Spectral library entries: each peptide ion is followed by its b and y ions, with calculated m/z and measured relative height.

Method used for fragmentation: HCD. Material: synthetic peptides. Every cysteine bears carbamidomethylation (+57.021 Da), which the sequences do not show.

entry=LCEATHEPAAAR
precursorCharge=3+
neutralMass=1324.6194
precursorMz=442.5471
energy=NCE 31
m/z|abundance|ion
175.1190|232|y1
243.1452|191|y5++
246.1561|31|y2
274.1220|167|b2
317.1932|51|y3
376.1959|220|y7++
388.2303|80|y4
421.1791|62|b7++
426.7198|129|y8++
462.2383|200|y9++
485.2831|999|y5
526.7596|313|y10++
606.7750|810|y11++
614.3256|313|y6
751.3846|166|y7
852.4323|106|y8
923.4694|58|y9

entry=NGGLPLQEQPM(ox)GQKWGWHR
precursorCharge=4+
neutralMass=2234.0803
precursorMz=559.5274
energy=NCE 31
m/z|abundance|ion
172.0717|215|b2
175.1190|327|y1
229.0931|465|b3
312.1779|71|y2
342.1772|232|b4
371.1826|36|y5++
433.5452|204|y10+++
435.2301|39|y6++
439.2299|206|b5
498.2572|51|y3
519.2456|39|y12+++
527.7701|129|y8++
552.3140|112|b6
555.2786|205|y4
601.2878|85|y9++
631.9774|448|y15+++
649.8142|999|y10++
669.6721|33|y16+++
713.8435|71|y11++
741.3580|144|y5
778.3648|250|y12++
842.3940|206|y13++
869.4529|54|y6
898.9361|49|y14++
1054.5330|71|y8
1298.6211|38|y10

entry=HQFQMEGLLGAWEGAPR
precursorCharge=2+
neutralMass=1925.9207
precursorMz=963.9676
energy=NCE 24
m/z|abundance|ion
266.1248|999|b2
272.1717|290|y2
400.2303|192|y4
413.1932|217|b3
529.2729|64|y5
541.2518|172|b4
672.2922|157|b5
715.3522|173|y6
786.3893|66|y7
801.3348|258|b6
843.4108|534|y8
895.4382|368|y16++
956.4948|435|y9
971.4404|252|b8
1084.5244|440|b9
1126.6003|400|y11
1141.5459|62|b10
1212.5830|74|b11
1255.6429|151|y12
1386.6835|179|y13
1514.7421|99|y14
1661.8104|451|y15

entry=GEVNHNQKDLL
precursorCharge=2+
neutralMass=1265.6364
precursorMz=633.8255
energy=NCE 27
m/z|abundance|ion
132.1019|17|y1
187.0713|77|b2
245.1860|100|y2
286.1397|70|b3
400.1827|25|b4
454.2227|97|b8++
488.3079|64|y4
491.2592|87|y8++
511.7361|883|b9++
537.2416|101|b5
540.7935|173|y9++
568.2782|999|b10++
605.3148|29|y10++
651.2845|72|b6
730.4094|72|y6
779.3431|156|b7
867.4683|84|y7
907.4380|126|b8
981.5112|89|y8
1022.4650|103|b9
1135.5491|28|b10

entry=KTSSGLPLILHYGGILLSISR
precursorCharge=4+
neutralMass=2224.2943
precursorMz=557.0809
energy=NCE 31
m/z|abundance|ion
159.0946|42|b3++
175.1190|87|y1
230.1499|12|b2
231.6372|41|y4++
262.1510|151|y2
288.1792|41|y5++
375.2350|211|y3
461.2354|51|b5
462.2671|999|y4
481.2890|90|y13+++
551.3347|21|y15+++
574.3195|187|b6
575.3511|577|y5
608.3458|51|y11++
655.8770|87|b12++
664.8879|39|y12++
684.3877|18|b13++
684.4015|18|b20+++
688.4352|86|y6
712.8984|524|b14++
721.4299|23|y13++
769.4405|679|b15++
777.9719|52|y14++
784.4564|41|b8
825.9825|415|b16++
826.4984|398|y15++
882.5245|22|b17++
883.0403|37|y16++
915.5622|19|y9
1010.6245|48|b10
1078.6255|49|y10

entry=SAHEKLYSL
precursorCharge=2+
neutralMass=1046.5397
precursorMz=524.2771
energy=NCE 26
m/z|abundance|ion
110.0706|56|imm. H
132.1019|68|y1
159.0764|30|b2
219.1339|307|y2
296.1353|125|b3
382.1973|54|y3
415.2138|79|b7++
425.1779|66|b4
445.2425|999|y7++
458.7298|163|b8++
480.7611|71|y8++
495.2813|10|y4
553.2729|39|b5
623.3763|49|y5
666.3569|130|b6
752.4189|184|y6
829.4203|231|b7
889.4778|80|y7
916.4523|60|b8

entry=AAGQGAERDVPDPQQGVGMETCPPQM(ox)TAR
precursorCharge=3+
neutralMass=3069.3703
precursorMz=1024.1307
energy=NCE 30
m/z|abundance|ion
175.1190|76|y1
246.1561|44|y2
360.1789|56|y6++
408.7053|523|y7++
494.2391|77|y4
719.3505|135|y6
741.3638|44|b8
760.8580|91|b15++
789.3688|251|b16++
816.4033|999|y7
838.9030|118|b17++
856.3907|193|b9
867.4137|104|b18++
952.4266|209|y17++
955.4592|840|b10
976.4339|222|y8
1058.4664|89|y19++
1077.4816|277|y9
1167.5389|792|b12
1206.5242|199|y10
1337.5647|66|y11
1392.6503|173|b14
1394.5861|437|y12
1493.6545|64|y13
1550.6760|75|y14

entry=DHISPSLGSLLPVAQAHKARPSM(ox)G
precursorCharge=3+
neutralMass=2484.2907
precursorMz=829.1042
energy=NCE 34
m/z|abundance|ion
253.0931|999|b2
366.1772|407|b3
375.6927|7|b7++
404.2034|11|b8++
407.1595|17|y4
447.7194|10|b9++
450.2294|23|y8++
453.2092|148|b4
485.7480|14|y9++
504.2614|7|b10++
550.2620|34|b5
563.2606|18|y5
585.2958|34|y11++
634.2977|56|y6
637.2940|19|b6
683.3564|119|y13++
739.8984|22|y14++
750.3781|10|b7
762.3927|36|y7
796.4405|7|y15++
807.3995|9|b8
839.9565|10|y16++
868.4672|24|y17++
894.4316|26|b9
899.4516|44|y8
925.0093|14|y18++
968.5253|15|y19++
970.4887|28|y9
1007.5156|26|b10
1017.0516|69|y20++
1060.5676|45|y21++
1098.5472|24|y10
1117.1097|12|y22++
1120.5997|23|b11
1169.5844|29|y11
1268.6528|8|y12
1365.7056|105|y13
1478.7897|11|y14

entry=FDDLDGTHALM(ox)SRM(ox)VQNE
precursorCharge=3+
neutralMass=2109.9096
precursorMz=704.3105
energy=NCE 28
m/z|abundance|ion
148.0604|331|y1
262.1034|337|y2
263.1026|828|b2
378.1296|999|b3
390.1619|106|y3
451.1880|39|b8++
486.7065|51|b9++
489.2303|79|y4
491.2137|72|b4
606.2406|95|b5
674.3109|119|y11++
738.3328|155|b13++
753.3454|215|y13++
810.8589|327|y14++
811.8505|285|b14++
861.3847|324|b15++
867.4009|216|y15++
879.3989|146|y7
901.3687|67|b8
924.9144|557|y16++
925.4140|673|b16++
972.4058|36|b9
982.4279|495|y17++
982.4355|495|b17++
1026.4343|84|y8
1139.5183|127|y9
1210.5554|77|y10

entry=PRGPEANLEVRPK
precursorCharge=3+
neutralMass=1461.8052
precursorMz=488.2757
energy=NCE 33
m/z|abundance|ion
147.1128|167|y1
244.1656|107|y2
250.1712|90|y4++
254.1611|92|b2
269.1426|171|b5++
304.6612|267|b6++
311.1826|40|b3
314.6925|42|y5++
361.6826|435|b7++
371.2345|224|y6++
400.2667|191|y3
418.2247|180|b8++
428.2560|41|y7++
482.7460|56|b9++
499.3351|999|y4
537.2780|485|b5
608.3151|491|b6
628.3777|972|y5
722.3580|799|b7
741.4617|274|y6
835.4421|86|b8
855.5047|90|y7
964.4847|35|b9

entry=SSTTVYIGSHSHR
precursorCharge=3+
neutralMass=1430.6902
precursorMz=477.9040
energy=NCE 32
m/z|abundance|ion
175.0713|244|b2
175.1190|166|y1
340.6648|232|y6++
397.2068|446|y7++
399.2099|273|y3
478.7385|775|y8++
528.2727|355|y9++
536.2688|190|y4
578.7965|180|y10++
680.3223|999|y6
793.4064|511|y7
956.4697|414|y8

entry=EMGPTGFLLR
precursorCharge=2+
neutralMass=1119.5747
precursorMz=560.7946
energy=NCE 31
m/z|abundance|ion
175.1190|180|y1
261.0904|85|b2
288.2030|197|y2
303.1921|5|y5++
318.1118|20|b3
353.7159|12|y6++
401.2871|251|y3
402.2423|438|y7++
430.7531|128|y8++
496.2733|20|y9++
548.3555|241|y4
605.3770|813|y5
706.4246|400|y6
803.4774|289|y7
860.4988|999|y8
991.5394|21|y9

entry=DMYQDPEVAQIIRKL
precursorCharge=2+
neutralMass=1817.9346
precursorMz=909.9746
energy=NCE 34
m/z|abundance|ion
132.1019|196|y1
247.0747|353|b2
260.1969|152|y2
410.1380|173|b3
416.2980|195|y3
529.3820|107|y4
583.8664|221|y10++
642.4661|111|y5
770.5247|161|y6
786.9409|63|y13++
841.5618|390|y7
940.6302|181|y8
1069.6729|106|y9
1166.7256|999|y10
1281.7526|252|y11

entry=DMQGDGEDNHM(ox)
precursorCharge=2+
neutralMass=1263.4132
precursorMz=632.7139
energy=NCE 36
m/z|abundance|ion
166.0532|236|y1
247.0747|369|b2
303.1122|226|y2
375.1333|211|b3
417.1551|229|y3
532.1820|392|y4
718.2461|491|y6
833.2730|230|y7
890.2945|999|y8